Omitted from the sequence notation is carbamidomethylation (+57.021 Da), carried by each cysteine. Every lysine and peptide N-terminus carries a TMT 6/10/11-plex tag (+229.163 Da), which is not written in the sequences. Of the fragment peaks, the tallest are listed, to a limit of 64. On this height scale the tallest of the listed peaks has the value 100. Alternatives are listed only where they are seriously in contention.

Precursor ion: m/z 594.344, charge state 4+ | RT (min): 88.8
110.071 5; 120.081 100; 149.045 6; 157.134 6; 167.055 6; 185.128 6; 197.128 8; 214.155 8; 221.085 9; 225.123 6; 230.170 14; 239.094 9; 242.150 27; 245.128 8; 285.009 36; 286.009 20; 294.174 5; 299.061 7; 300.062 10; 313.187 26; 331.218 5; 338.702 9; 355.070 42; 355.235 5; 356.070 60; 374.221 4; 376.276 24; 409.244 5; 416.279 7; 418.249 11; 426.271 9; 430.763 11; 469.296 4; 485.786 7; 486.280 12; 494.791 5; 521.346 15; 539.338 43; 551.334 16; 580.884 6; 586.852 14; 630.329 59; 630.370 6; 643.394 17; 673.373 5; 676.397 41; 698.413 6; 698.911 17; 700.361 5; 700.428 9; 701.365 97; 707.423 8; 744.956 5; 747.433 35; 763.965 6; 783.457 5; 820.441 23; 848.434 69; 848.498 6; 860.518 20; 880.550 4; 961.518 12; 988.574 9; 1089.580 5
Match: TSPDAFIQLALQLAHYK
Certainty: 0.99
PTMs: only the fixed ones; Chemical formula: C105[13C]8H178N24[15N]2O29; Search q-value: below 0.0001
Ion assignments:
376.276	y1
539.338	y2
676.397	y3
338.702	y3++
747.433	y4
374.221	y4++
860.518	y5
430.763	y5++
988.574	y6
494.791	y6++
551.334	y7++
586.852	y8++
643.394	y9++
707.423	y10++
763.965	y11++
331.218	b1
418.249	b2
630.329	b4
701.365	b5
848.434	b6
961.518	b7
1089.580	b8
486.280	y6-NH3++
698.911	y10-NH3++
673.373	a5
820.441	a6
157.134	int LA-CO
185.128	int LA
214.155	int IQ-CO
242.150	int IQ
313.187	int QLA
355.235	int IQL
426.271	int IQLA
110.071	Imm-H
120.081	Imm-F
230.170	intact tag

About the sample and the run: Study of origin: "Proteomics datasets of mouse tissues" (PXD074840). Origin (species): Mus musculus. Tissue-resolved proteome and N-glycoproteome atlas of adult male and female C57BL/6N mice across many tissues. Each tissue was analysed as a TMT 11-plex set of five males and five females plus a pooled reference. Conditions of this sample: strain: C57BL/6N; sex: male and female mixed in TMT set. The peptides come from proteins digested with trypsin. The instrument in this experiment was Orbitrap Exploris 240; ions were fragmented by HCD.